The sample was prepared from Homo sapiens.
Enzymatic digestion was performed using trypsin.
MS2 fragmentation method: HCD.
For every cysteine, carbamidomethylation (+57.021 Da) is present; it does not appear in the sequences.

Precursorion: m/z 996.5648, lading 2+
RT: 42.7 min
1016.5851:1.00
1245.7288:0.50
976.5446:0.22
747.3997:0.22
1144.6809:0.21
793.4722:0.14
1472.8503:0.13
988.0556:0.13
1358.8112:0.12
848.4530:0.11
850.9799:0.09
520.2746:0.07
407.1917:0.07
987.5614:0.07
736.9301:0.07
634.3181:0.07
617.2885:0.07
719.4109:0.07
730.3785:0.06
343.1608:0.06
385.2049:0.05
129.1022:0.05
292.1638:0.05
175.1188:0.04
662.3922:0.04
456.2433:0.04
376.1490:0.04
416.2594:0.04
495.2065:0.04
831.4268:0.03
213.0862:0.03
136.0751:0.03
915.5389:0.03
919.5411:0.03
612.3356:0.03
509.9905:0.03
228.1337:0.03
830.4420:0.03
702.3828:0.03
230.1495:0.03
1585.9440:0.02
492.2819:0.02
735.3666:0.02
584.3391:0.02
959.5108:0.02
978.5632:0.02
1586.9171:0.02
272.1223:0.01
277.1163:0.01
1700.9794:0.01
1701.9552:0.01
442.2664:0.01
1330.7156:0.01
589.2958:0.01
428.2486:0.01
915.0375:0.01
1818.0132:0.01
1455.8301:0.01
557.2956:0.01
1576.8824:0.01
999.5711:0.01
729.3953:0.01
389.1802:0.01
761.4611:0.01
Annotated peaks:
y1 +R 175.1188
y3 +QL 416.2594
y5 +FV 662.3922
y6 +V 761.4611
y8 +AS 919.5411
y9 +P 1016.5851
y10 +K 1144.6809
y11 +T 1245.7288
y12 +I 1358.8112
y13 +N 1472.8503
y13++ 736.9301
y14 +I 1585.9440
y14++ 793.4722
y15 +D 1700.9794
y15++ 850.9799
y16++ +K 915.0375
b2 +YK 292.1638
b3 +D 407.1917
b4 +I 520.2746
b5 +N 634.3181
b6 +I 747.3997
b7 +T 848.4530
b8 +K 976.5446
b12 1330.7156
b14 +FV 1576.8824
b16 +QL 1818.0132
y9-NH3 999.5711
y13-NH3 1455.8301
b3-H2O 389.1802
b5-NH3 617.2885
b6-H2O 729.3953
b6-NH3 730.3785
b7-H2O 830.4420
b7-NH3 831.4268
b8-NH3 959.5108
a4 492.2819
a6 719.4109
prec-H2O++ 987.5614
prec-NH3++ 988.0556
int(IN) 228.1337
int(TK) 230.1495
int(DIN) 343.1608
int(INIT) 442.2664
int(DINI) 456.2433
imm(Y) 136.0751
Interpretation: YKDINITKPASVFVQLR 0.99
Mods: none
Elemental formula: C92H150N24O25
Intensity explained: 89%
From protein: Nuclear factor NF-kappa-B p105 subunit (NFKB1, P19838)
Taxon: Homo sapiens
Stretches of unproven order: A10-S11, F13-V14, Q15-L16